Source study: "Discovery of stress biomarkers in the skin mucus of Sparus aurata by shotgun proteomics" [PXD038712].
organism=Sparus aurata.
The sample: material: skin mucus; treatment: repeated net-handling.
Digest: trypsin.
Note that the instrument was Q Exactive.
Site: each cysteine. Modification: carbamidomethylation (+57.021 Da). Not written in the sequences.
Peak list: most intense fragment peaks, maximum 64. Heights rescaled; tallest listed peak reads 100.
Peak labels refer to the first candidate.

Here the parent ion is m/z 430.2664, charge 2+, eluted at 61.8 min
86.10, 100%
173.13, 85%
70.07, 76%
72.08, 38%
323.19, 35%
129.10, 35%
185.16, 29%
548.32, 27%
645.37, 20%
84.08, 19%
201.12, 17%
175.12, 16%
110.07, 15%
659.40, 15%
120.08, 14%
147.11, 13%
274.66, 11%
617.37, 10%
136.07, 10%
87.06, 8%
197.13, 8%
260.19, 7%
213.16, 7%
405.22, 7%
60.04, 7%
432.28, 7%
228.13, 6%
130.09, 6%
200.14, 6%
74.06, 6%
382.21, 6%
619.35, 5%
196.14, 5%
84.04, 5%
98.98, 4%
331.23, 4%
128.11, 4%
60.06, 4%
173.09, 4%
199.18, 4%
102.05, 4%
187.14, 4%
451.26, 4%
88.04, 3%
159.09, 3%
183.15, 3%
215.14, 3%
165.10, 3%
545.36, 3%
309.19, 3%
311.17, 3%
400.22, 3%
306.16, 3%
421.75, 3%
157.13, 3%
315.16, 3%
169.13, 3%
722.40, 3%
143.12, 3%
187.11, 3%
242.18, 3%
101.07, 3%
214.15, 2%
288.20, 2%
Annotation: {"60.04": "a_1", "74.06": "imm T", "84.08": "imm K-NH3", "86.10": "imm L/I", "87.06": "imm N", "129.10": "y_1-H2O", "130.09": "y_1-NH3", "147.11": "y_1", "173.13": "a_2", "201.12": "b_2", "242.18": "y_2-H2O", "260.19": "y_2", "315.16": "b_3", "331.23": "y_3", "400.22": "internal NLTA", "421.75": "precursor-NH3++", "432.28": "y_4", "545.36": "y_5", "659.40": "y_6"}
Top candidate: SINLTALK
Certainty: confident, 99%
Formula: C38H70N10O12
Precursor mass error: +0.9 ppm
Backbone bonds with an ion: 6 of 7
Protein match: Acylamino-acid-releasing enzyme (apeh, A0A671UZN5)
Location: 151-158
Measured neutral mass: 858.518 Da
Residues the ladder does not order: S1-I2